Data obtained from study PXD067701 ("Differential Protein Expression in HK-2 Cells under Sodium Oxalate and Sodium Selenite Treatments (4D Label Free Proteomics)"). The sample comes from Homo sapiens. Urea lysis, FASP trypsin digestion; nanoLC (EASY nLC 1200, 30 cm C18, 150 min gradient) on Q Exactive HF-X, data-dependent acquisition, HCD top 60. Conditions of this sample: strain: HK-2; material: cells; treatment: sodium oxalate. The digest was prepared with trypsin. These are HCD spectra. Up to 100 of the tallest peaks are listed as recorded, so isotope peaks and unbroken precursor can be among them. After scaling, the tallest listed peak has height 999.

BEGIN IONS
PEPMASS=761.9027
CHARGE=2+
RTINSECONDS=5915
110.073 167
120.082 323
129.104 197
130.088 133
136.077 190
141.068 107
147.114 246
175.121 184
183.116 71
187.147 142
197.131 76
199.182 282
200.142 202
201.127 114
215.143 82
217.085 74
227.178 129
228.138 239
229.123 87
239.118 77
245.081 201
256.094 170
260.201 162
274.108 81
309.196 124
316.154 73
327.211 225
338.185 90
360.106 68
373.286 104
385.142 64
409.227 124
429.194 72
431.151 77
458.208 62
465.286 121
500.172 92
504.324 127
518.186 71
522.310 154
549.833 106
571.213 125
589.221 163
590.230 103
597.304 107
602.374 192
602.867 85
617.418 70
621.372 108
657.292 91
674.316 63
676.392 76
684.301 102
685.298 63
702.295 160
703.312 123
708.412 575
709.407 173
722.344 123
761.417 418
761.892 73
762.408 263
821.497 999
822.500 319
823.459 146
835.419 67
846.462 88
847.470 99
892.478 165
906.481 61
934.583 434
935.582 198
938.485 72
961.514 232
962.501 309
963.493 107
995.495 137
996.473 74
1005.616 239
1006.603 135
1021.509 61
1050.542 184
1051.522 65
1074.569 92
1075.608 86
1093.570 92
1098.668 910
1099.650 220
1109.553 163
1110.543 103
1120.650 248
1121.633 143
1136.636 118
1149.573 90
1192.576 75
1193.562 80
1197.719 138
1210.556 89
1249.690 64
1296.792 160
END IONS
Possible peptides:
1. GTDEDAIISVLAYR - 99%
PTMs: none; Calculated mass: 1521.7675 Da; Precursor mass error: +15.3 ppm; Explained intensity: 33%; Observed mass: 1521.791 Da; Cleavage: one end was not made by the enzyme; Order not shown by the fragments: G1-D3
What each peak is:
821.497	y_7
708.412	y_6
934.583	y_8
822.500	y_7 13C
1120.650	y_10
1005.616	y_9
935.582	y_8 13C
136.077	immonium Y
175.121	y_1
256.094	b_3-H2O
589.221	b_6
702.295	b_7
522.310	y_4
571.213	b_6-H2O
409.227	y_3
621.372	y_5
141.068	b_2-H2O
590.230	b_6 13C
684.301	b_7-H2O
500.172	b_5-H2O
338.185	y_2
274.108	b_3
518.186	b_5
360.106	internal DED
385.142	b_4-H2O
1249.690	y_11
685.298	b_7-H2O 13C